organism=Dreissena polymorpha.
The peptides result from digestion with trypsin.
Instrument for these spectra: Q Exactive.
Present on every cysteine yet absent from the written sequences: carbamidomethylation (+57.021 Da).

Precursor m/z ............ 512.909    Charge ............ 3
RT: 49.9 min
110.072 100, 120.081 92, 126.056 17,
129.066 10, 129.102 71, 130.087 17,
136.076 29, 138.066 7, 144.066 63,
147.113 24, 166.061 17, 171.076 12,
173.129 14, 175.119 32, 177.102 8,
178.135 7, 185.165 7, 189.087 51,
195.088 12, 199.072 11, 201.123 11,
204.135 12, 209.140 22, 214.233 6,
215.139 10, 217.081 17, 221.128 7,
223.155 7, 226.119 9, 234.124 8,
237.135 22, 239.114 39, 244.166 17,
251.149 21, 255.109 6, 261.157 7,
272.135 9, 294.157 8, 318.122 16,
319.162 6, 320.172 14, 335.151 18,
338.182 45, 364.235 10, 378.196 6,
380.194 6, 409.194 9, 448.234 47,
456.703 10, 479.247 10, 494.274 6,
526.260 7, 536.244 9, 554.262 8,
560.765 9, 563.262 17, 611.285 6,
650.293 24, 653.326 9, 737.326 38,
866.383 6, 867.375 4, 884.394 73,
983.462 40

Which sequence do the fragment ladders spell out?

The precursor, m/z 512.909 with charge state 3+, has neutral mass 1535.705 Da.

For the y series, read from the C-terminus and start from water plus a proton (19.018):
y1 175.119: +156.101 = R
y2 335.151: +160.032 = C(+57.02)
y3 448.234: +113.083 = L/I
y4 563.262: +115.028 = D
y5 650.293: +87.031 = S
y6 737.326: +87.033 = S
y7 884.394: +147.068 = F
y8 983.462: +99.068 = V
From the final y ion to the full peptide (MH+): 553.25 = an unresolved gap

b ladder, starting at 1.007 for a proton, read from the N-terminus:
b2 217.081: +216.074 = a mass that would fit D + T, or E + S
b 554.262: +337.181 = an unresolved gap
b 653.326: +99.064 = V

Partial sequence: [gap 216.074][gap 337.181]VFSSDLCR. L stands for leucine or isoleucine, which have the same mass.

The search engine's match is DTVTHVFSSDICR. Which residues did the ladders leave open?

216.074 = DT (calculated 216.075)
337.181 = VTH (calculated 337.175)
Calculated mass 1535.704 Da; observed 1535.705 Da.

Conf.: high, 99%
Fragment assignments: 110.072 is Imm-H, 120.081 is Imm-F, 173.129 is int(TV-CO), 175.119 is y1, 189.087 is a2, 199.072 is b2-H2O, 201.123 is int(TV), 209.140 is int(HV-CO), 217.081 is b2, 237.135 is int(HV), 239.114 is int(TH), 318.122 is y2-NH3, 320.172 is int(VTH-H2O), 335.151 is y2, 338.182 is int(VTH), 448.234 is y3, 526.260 is a5, 536.244 is b5-H2O, 554.262 is b5, 560.765 is y9 2+, 563.262 is y4, 611.285 is y10 2+, 650.293 is y5, 653.326 is b6, 737.326 is y6, 866.383 is y7-H2O, 867.375 is y7-NH3, 884.394 is y7, 983.462 is y8